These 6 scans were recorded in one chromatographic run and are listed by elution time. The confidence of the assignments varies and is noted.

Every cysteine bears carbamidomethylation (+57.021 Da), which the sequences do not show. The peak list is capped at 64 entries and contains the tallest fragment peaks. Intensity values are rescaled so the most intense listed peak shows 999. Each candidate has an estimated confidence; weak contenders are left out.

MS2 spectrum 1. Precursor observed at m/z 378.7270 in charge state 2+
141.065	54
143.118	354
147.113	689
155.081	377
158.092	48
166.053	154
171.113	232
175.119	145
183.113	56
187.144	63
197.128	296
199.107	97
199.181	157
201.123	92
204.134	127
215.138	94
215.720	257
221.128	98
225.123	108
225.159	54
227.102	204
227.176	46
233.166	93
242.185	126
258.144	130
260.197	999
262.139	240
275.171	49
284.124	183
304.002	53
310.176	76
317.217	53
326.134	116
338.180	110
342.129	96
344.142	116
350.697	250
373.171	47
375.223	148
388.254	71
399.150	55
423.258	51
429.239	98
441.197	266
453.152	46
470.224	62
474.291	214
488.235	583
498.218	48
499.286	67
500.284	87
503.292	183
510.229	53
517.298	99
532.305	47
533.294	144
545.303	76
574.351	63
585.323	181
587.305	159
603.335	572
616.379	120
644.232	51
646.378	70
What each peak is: nothing assigned
Interpretation: no reliable match

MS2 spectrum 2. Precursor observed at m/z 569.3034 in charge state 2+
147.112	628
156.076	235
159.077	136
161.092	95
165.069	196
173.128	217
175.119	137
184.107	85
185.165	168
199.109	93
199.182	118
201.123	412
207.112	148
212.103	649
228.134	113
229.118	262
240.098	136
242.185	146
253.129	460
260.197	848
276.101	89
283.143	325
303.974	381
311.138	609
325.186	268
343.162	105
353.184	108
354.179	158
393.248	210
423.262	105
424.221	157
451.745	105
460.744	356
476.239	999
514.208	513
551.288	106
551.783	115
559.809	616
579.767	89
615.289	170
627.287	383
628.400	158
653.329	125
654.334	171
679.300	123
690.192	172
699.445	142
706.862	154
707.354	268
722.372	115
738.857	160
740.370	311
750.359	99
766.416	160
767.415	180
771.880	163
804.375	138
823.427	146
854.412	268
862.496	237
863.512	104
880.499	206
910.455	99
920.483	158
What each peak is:
ion	m/z
y1	147.112
b2-CH4SO	212.103
y2-H2O	242.185
y2	260.197
b2	276.101
y6	628.400
y7	699.445
y8	862.496
Interpretation: M(+15.99)QYATGPLLK
Confidence: about even

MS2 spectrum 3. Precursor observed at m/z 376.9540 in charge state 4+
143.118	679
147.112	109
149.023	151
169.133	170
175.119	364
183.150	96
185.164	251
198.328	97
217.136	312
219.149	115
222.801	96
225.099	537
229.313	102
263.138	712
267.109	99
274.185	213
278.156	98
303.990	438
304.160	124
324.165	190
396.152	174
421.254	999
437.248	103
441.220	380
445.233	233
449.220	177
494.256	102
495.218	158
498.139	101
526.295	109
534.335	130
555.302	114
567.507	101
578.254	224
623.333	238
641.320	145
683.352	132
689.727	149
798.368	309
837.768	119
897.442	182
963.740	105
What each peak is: nothing assigned
Interpretation: no confident match

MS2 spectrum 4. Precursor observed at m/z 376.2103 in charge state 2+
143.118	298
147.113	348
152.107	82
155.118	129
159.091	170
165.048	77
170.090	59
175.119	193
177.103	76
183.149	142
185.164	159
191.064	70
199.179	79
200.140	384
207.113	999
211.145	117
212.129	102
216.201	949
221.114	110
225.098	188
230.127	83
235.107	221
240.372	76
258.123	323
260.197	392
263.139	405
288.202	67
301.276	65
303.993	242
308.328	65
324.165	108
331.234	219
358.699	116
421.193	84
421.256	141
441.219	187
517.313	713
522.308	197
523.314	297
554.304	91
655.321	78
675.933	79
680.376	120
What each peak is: nothing assigned
Interpretation: unknown

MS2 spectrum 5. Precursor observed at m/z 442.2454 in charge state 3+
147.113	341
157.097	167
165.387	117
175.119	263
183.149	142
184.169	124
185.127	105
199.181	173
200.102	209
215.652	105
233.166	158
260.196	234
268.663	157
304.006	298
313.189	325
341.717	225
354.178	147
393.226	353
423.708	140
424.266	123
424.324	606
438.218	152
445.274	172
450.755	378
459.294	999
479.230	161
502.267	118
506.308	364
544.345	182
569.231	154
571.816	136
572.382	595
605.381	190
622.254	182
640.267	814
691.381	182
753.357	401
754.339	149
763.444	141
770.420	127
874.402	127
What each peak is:
ion	m/z
y1	147.113
y2	260.196
internal LAQ	313.189
y4	459.294
b6	569.231
y5	572.382
b7-H2O	622.254
b7	640.267
b8	753.357
Interpretation: DTGHSAALLAQLK
Confidence: highly likely
Another precursor seems to contribute: SPLEHGTVLFAR/3 at m/z 442.91, with y1 175.119, y3 393.226, y4 506.308, y5 605.381, y7 763.444

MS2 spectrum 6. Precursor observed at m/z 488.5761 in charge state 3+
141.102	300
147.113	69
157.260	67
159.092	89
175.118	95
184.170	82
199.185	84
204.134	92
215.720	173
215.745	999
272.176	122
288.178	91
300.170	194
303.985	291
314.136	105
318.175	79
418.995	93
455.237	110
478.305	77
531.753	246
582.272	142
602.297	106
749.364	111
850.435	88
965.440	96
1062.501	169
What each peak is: nothing assigned
Interpretation: no confident match

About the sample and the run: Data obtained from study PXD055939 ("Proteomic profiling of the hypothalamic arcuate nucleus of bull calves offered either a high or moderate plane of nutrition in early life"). Sample species: Bos taurus. The proteins underwent trypsin digestion. The fragmentation method was HCD, and the measurements were made on Q Exactive HF.